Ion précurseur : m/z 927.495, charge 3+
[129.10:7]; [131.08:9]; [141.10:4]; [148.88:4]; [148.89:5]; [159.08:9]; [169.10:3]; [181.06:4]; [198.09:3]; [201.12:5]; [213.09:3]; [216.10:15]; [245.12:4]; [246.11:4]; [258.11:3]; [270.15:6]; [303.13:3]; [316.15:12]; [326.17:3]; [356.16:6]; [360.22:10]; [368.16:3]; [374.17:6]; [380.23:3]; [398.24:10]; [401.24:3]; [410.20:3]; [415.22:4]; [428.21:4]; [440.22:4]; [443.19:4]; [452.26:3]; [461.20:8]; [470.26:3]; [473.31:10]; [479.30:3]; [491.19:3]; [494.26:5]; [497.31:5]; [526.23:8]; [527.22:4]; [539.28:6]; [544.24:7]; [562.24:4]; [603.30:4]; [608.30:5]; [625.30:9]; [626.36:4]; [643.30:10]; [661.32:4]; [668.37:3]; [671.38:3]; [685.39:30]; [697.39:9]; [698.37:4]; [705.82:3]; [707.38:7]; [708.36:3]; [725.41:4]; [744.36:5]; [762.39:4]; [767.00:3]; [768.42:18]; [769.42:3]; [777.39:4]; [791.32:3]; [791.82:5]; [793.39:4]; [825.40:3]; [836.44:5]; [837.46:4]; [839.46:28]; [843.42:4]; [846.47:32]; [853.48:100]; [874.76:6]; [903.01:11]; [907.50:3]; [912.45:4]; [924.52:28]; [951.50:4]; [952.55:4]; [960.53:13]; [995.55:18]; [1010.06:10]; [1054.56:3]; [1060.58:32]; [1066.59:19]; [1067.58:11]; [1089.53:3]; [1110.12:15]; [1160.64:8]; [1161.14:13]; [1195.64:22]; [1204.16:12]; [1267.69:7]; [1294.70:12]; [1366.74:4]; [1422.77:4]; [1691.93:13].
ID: SASQSTVTVDIPATKVEAAAPAPDINVK (secure)
Formula: C120H202N32O43
Neutral mass: 2779.463 Da
Residues the ladder does not order: S1-A2, P12-K15, P21-A22, P23-D24, N26-K28
Labelled peaks: [(129.10, "y1-H2O"), (131.08, "a2"), (141.10, "internal-PA-CO"), (159.08, "b2"), (169.10, "internal-PA"), (198.09, "internal-SQ-H2O"), (201.12, "internal-TV"), (213.09, "internal-PD"), (216.10, "internal-SQ"), (246.11, "b3"), (270.15, "internal-PAT"), (303.13, "internal-SQS"), (316.15, "internal-TVD"), (326.17, "internal-DIP"), (356.16, "b4-H2O"), (360.22, "y3"), (374.17, "b4"), (398.24, "internal-PATK"), (401.24, "internal-TVTV"), (415.22, "internal-VTVD"), (440.22, "internal-PDIN"), (443.19, "b5-H2O"), (461.20, "b5"), (473.31, "y4"), (494.26, "internal-PAPDI"), (497.31, "internal-PATKV"), (539.28, "internal-PDINV"), (544.24, "b6-H2O"), (562.24, "b6"), (608.30, "internal-PAPDIN"), (643.30, "b7-H2O"), (661.32, "b7"), (668.37, "y6-NH3"), (685.39, "y6"), (836.44, "y8-NH3"), (837.46, "y17-H2O²⁺"), (843.42, "b9-H2O"), (846.47, "y17²⁺"), (853.48, "y8"), (903.01, "y18²⁺"), (924.52, "y9"), (960.53, "y19²⁺"), (995.55, "y10"), (1010.06, "y20²⁺"), (1060.58, "y21²⁺"), (1066.59, "y11"), (1089.53, "b11"), (1110.12, "y22²⁺"), (1160.64, "y23²⁺"), (1161.14, "y23²⁺+i"), (1195.64, "y12"), (1204.16, "y24²⁺"), (1294.70, "y13"), (1691.93, "y17")]

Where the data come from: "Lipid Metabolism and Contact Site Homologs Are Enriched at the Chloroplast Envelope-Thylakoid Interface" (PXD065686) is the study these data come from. The sample was prepared from Lathyrus oleraceus. The peptides come from proteins digested with trypsin. Tandem mass spectra were obtained on Orbitrap Eclipse.